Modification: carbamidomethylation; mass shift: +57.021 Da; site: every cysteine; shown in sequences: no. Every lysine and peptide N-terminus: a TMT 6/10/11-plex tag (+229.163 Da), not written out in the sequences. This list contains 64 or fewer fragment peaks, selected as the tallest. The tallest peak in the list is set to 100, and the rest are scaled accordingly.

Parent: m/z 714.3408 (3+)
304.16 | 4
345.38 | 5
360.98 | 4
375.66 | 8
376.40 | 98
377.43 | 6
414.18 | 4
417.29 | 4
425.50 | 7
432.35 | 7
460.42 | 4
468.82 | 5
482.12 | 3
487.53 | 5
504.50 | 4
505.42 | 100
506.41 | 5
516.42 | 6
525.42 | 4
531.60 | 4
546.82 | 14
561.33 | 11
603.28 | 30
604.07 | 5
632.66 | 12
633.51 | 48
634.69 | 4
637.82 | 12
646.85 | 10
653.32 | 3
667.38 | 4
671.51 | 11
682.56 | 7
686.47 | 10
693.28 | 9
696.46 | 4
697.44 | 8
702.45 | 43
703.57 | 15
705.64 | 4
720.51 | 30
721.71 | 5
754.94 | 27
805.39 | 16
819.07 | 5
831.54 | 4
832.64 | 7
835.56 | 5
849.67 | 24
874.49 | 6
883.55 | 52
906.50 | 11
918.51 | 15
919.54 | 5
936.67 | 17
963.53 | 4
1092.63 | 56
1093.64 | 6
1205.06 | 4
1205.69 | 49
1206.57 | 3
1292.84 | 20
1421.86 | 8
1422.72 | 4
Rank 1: EDSEDTGELSESQEK - confident
Theoretical neutral mass: 2140.0061 Da; Precursor error: -2.6 ppm; Share of listed intensity explained: 81%; Protein's organism: Mus musculus; Neutral mass: 2140.001 Da; Order not shown by the fragments: E1-S3, E4-D5
Fragment ions: y4++ (360.98), y1 (376.40), y1 iso1 (377.43), y5++ (425.50), y6++ (468.82), y2 (505.42), y2 iso1 (506.41), y7-H2O++ (516.42), y7++ (525.42), b8++ (546.82), b3 (561.33), b9++ (603.28), y3 (633.51), y3 iso1 (634.69), b10-H2O++ (637.82), b10++ (646.85), b11-H2O++ (702.45), y4 (720.51), y4 iso1 (721.71), b12++ (754.94), b5 (805.39), b13++ (819.07), y5-H2O (831.54), y5-NH3 (832.64), y5 (849.67), b14-H2O++ (874.49), b14++ (883.55), b6 (906.50), y6-H2O (918.51), y6 (936.67), b7 (963.53), b8 (1092.63), b8 iso1 (1093.64), b9 (1205.69), b9 iso1 (1206.57), b11 (1421.86), b11 iso1 (1422.72)

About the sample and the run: The sample was prepared from Mus musculus. Sample details: strain: Diversity Outbred; material: heart; mixed in run: 10 mice of ages 6, 12 and 18 months, both sexes. Cleavage enzyme: trypsin. Measured on Orbitrap Fusion (CID). Fragments were measured at unit resolution, so match them within 0.5 m/z.